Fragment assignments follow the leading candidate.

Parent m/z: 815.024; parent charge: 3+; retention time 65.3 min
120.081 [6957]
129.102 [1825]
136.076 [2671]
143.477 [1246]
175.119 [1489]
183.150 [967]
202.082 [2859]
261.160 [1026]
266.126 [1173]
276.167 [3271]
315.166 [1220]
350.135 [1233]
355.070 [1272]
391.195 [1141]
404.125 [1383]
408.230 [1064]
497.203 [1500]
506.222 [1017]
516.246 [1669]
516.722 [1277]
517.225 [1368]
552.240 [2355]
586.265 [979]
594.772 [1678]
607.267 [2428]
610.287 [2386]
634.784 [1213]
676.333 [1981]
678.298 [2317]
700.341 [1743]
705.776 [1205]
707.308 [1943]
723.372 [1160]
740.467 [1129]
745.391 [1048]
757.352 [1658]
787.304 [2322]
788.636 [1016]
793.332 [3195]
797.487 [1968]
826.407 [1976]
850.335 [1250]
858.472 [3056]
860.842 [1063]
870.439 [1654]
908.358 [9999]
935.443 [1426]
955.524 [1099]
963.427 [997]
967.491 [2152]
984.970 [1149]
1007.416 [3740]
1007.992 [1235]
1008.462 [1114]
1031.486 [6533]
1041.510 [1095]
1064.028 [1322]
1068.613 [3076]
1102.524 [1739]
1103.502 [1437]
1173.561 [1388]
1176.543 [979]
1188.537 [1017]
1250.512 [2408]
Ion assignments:
- 175.119: y1
- 276.167: y2
- 391.195: y3
- 506.222: y4
- 607.267: y5
- 793.332: y7
- 908.358: y8
- 1250.512: y11
- 705.776: y12^2+
- 787.304: y13^2+
- 860.842: y14^2+
- 610.287: b5
- 723.372: b6
- 870.439: b7
- 261.160: internal FL
- 350.135: internal SDF
- 404.125: internal C[+57.0215]DQ
- 408.230: internal FFL
- 497.203: internal SDFF
- 120.081: imm F
- 136.076: imm Y
Candidate sequences:
1. ISDFFLFYC[+57.0215]DQVDDATDDTR: 90%
Mods: carbamidomethylation on C9; Molecular formula: C107H151N25O39S; Matched intensity: 41%; Bond coverage: 12 of 19; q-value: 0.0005; Protein match: Condensin complex subunit 1 (dpy-28, Q9U2M1); Location: 984-1003; Protein's organism: Caenorhabditis elegans; Measured neutral mass: 2442.050 Da; Residues the ladder does not order: I1-F5, D10-V12, D14-A15

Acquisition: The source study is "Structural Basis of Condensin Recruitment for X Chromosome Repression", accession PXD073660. Species: Caenorhabditis elegans. The sample: treatment: BS3 cross-linking; dose: 0.5 mM BS3; extract: in-gel trypsin digest of cross-linked bands. For digestion, trypsin was used. Instrument: Orbitrap Ascend.